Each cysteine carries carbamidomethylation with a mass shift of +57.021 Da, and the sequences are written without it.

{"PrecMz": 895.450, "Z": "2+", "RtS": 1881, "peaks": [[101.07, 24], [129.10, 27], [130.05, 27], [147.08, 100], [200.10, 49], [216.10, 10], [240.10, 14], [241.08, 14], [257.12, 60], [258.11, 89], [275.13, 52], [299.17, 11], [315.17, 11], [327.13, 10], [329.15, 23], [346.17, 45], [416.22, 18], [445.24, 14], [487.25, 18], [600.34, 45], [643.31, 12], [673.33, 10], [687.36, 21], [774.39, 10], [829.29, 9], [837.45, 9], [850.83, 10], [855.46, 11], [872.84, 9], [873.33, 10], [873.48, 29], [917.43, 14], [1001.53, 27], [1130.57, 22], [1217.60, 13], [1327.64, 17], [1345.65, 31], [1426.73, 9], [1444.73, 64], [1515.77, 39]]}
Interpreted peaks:
101.07 imm(Q)
130.05 y(1)-NH3
147.08 y(1)
200.10 internal-AQ
216.10 internal-SQ
257.12 y(2)-H2O
258.11 y(2)-NH3
275.13 y(2)
299.17 internal-QVA
315.17 internal-AKD
329.15 y(3)-NH3
346.17 y(3)
416.22 b(4)
445.24 y(4)
487.25 b(5)
600.34 b(6)
643.31 y(6)-NH3
673.33 b(13)²⁺
687.36 b(7)
774.39 b(8)
855.46 b(9)-H2O
873.48 b(9)
917.43 y(8)
1001.53 b(10)
1130.57 b(11)
1217.60 b(12)
1327.64 b(13)-H2O
1345.65 b(13)
1426.73 b(14)-H2O
1444.73 b(14)
1515.77 b(15)
Putative IDs:
1) TAKDALSSVQESQVAQQ	high, 99%
Share of listed intensity explained: 89%
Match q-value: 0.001
Residues the ladder does not order: T1-D4

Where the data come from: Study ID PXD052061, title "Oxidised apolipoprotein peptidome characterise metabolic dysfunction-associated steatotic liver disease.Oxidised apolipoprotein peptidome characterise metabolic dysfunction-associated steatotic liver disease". In terms of species, the sample is from Homo sapiens. Recorded for this sample: material: serum. No protease was used to prepare these peptides. These spectra were measured on Q Exactive.